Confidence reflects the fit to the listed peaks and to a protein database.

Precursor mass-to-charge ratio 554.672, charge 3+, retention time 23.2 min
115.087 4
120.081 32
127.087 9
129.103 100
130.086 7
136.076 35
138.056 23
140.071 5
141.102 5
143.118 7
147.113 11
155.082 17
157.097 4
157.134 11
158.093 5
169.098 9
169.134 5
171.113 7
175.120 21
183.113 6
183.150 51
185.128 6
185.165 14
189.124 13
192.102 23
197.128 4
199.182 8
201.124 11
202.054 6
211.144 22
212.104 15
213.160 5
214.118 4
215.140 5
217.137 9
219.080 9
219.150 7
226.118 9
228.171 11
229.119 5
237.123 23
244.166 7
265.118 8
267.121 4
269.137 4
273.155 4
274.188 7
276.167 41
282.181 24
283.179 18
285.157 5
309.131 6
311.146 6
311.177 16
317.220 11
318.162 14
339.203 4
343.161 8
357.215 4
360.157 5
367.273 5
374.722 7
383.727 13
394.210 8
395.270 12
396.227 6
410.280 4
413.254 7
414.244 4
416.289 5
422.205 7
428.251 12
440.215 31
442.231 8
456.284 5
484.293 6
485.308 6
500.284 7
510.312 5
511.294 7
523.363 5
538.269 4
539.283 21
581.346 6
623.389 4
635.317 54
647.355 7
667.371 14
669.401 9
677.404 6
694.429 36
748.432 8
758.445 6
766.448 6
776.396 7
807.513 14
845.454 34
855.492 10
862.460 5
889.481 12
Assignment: IGNKPIAIPGGVEVKVA (90%)
Modifications: none | Calculated monoisotopic mass: 1660.9876 Da | Explained intensity: 14% | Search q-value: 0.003 | Observed mass: 1660.994 Da | Peptide ends: one end was not made by the enzyme | Order not shown by the fragments: I1-G2, G10-E13, V16-A17
Peak annotations:
- 143.118: a2
- 171.113: b2
- 189.124: y2
- 285.157: b3
- 317.220: y3
- 339.203: b7-NH3^2
- 396.227: b4-NH3
- 413.254: b4
- 416.289: y4
- 428.251: y9^2
- 510.312: b5
- 623.389: b6
- 677.404: b7-NH3
- 694.429: b7
- 758.445: y8
- 766.448: y16-NH3^2
- 807.513: b8
- 855.492: y9

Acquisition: Sample source (organism): Nitrospira moscoviensis. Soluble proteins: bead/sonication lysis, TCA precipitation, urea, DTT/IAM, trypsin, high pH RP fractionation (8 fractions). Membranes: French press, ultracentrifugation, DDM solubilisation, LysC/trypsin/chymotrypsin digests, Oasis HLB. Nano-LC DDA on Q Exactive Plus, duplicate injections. Conditions of this sample: strain: M-1; genome: NZ_CP011801.1; material: cells; medium: NOB mineral salts medium with nitrite; setting: membrane bioreactor, steady state; extract: membrane protein fraction (DDM solubilised). The proteins were cleaved with trypsin.